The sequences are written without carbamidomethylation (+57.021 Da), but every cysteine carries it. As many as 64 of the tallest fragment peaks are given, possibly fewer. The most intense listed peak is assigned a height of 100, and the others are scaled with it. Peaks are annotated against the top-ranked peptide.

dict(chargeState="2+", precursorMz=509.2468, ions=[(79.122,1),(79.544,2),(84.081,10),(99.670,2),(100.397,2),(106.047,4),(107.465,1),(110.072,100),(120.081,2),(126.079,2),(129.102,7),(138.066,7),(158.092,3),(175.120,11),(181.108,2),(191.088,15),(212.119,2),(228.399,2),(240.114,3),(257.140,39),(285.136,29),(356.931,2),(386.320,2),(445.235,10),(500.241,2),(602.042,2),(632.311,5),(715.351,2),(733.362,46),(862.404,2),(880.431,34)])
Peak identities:
m/z 110.072: imm(H)
m/z 733.362: y7
m/z 257.140: a2
m/z 880.431: y8
m/z 285.136: b2
m/z 175.120: y1
m/z 632.311: y6
m/z 158.092: y1-NH3
m/z 120.081: imm(F)
m/z 715.351: y7-H2O
m/z 500.241: parent-H2O²⁺
Plausible peptides:
1. HFTSANNAR [99%]
PTMs: none; Formula: C42H64N16O14; Calculated monoisotopic mass: 1016.4788 Da; Share of listed intensity explained: 77%; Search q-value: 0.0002; Protein match: Tripeptidyl aminopeptidase (tap1, A0ABY3YX68); Residues: 222-230

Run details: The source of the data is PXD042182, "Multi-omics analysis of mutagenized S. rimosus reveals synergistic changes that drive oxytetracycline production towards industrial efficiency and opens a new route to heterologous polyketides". Species sampled: Streptomyces rimosus subsp. rimosus. Experimental condition: material: cells. Proteolysis: trypsin. Mass spectrometer used: Q Exactive HF. Note that fragments of known charge are reported as if singly charged.